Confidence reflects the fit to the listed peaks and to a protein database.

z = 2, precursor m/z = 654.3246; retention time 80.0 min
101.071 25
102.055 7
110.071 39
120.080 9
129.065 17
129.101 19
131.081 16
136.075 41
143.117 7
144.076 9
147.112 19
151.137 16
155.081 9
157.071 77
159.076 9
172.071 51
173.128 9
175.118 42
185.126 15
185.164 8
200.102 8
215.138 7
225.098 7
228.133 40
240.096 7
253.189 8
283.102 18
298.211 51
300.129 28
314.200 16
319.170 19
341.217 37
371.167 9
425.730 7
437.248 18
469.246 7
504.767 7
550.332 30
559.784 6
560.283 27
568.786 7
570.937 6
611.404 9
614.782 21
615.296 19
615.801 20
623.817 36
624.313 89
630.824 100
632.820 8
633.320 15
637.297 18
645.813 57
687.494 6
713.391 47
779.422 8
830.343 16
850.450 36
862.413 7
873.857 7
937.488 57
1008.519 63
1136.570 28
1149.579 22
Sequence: [Carbamyl]-QQASHYLYVR 99%
Modifications: carbamylation on the N-terminus; Formula: C58H86N18O17; Precursor error: -5.5 ppm; Bonds covered: 8 of 9; Species: Homo sapiens; Measured neutral mass: 1306.635 Da
Marked peaks: 1008.519 -> y8, 645.813 -> prec-NH3++, 937.488 -> y7, 172.071 -> b1, 713.391 -> y5, 175.118 -> y1, 136.075 -> imm. Y, 110.071 -> imm. H, 850.450 -> y6, 550.332 -> y4, 300.129 -> b2, 1136.570 -> y9, 560.283 -> y9-NH3++, 101.071 -> imm. Q, 283.102 -> b2-NH3, 437.248 -> y3, 131.081 -> internal AS-CO, 159.076 -> internal AS, 144.076 -> a1, 371.167 -> b3, 200.102 -> internal QA, 425.730 -> y6++, 568.786 -> y9++, 225.098 -> internal SH, 504.767 -> y8++, 469.246 -> y7++, 559.784 -> y9-H2O++

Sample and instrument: Derived from Homo sapiens. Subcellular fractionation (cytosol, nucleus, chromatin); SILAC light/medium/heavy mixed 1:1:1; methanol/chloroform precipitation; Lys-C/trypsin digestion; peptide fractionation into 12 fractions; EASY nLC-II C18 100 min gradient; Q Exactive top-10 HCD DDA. Sample details: material: cultured cells; method: SILAC triplex (light, medium, heavy), Q Exactive HCD DDA; mixed cell types: embryonic stem cells, embryonic stem cell-derived MSC, bone marrow-derived MSC; extract: chromatin-bound protein fraction; fraction: 10. The peptides come from proteins digested with trypsin. MS2 fragmentation method: HCD.